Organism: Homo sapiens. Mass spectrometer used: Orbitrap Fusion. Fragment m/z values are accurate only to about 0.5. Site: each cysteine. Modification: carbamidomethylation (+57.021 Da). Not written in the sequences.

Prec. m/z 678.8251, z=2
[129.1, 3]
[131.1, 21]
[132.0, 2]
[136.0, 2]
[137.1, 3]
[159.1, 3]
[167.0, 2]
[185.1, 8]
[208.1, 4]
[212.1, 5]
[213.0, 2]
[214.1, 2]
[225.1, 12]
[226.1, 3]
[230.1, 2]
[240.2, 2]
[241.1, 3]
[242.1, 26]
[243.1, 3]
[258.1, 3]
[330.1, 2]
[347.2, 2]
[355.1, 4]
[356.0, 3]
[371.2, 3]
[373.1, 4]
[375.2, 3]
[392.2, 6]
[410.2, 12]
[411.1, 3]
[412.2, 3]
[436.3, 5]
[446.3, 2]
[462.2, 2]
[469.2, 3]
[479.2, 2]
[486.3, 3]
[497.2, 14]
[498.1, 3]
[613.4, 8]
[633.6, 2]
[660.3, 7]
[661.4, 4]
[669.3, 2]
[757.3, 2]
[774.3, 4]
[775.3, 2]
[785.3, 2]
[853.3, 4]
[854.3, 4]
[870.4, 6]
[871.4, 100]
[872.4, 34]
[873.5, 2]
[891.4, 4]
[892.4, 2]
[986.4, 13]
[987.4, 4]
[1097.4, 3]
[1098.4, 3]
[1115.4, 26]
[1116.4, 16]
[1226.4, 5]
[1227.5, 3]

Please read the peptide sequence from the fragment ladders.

From precursor m/z 678.8251 and charge 2+, the neutral mass comes to 1355.636 Da.

y fragments, read from the C-terminus, starting with one water and one proton (19.018):
y ion 185.1: +166.1 = a gap of unknown composition
y ion 410.2: +225.1 = a gap consistent with K/Q + P
y ion 497.2: +87.0 = S
y ion 660.3: +163.1 = Y
y ion 774.3: +114.0 = N
y ion 871.4: +97.1 = P
y ion 986.4: +115.0 = D
y ion 1115.4: +129.0 = E
Step from the last y ion to MH+: 241.2 = a gap consistent with K/Q + L/I

The b ions, taken from the N-terminus, build up from a proton (1.007):
b2 242.1: +241.1 = a gap consistent with K/Q + L/I
b3 371.2: +129.1 = E
b4 486.3: +115.1 = D

Putting the steps together: [gap 241.1]EDPNYS[gap 225.1][gap 166.1]. This is not a full sequence.

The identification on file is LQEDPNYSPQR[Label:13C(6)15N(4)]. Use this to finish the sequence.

241.1: LQ, 241.143 by calculation
225.1: PQ, 225.111 by calculation
166.1: R[Label:13C(6)15N(4)], 166.109 by calculation
Whole peptide: calculated 1355.635 Da, measured 1355.636.

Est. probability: 99%
Fragment assignments: 185.1 is y1, 410.2 is y3, 497.2 is y4, 660.3 is y5, 774.3 is y6, 871.4 is y7, 436.3 is y7(2+), 986.4 is y8, 1115.4 is y9, 242.1 is b2, 371.2 is b3, 486.3 is b4, 167.0 is y1-H2O, 392.2 is y3-H2O, 479.2 is y4-H2O, 757.3 is y6-NH3, 853.3 is y7-H2O, 854.3 is y7-NH3, 1097.4 is y9-H2O, 1098.4 is y9-NH3, 1226.4 is y10-NH3, 613.4 is y10-H2O(2+), 225.1 is b2-NH3, 469.2 is b4-NH3, 214.1 is a2, 136.0 is Y immonium, 411.1 is y3+i, 498.1 is y4+i, 775.3 is y6+i, 872.4 is y7+i, 987.4 is y8+i, 1116.4 is y9+i, 1227.5 is y10-NH3+i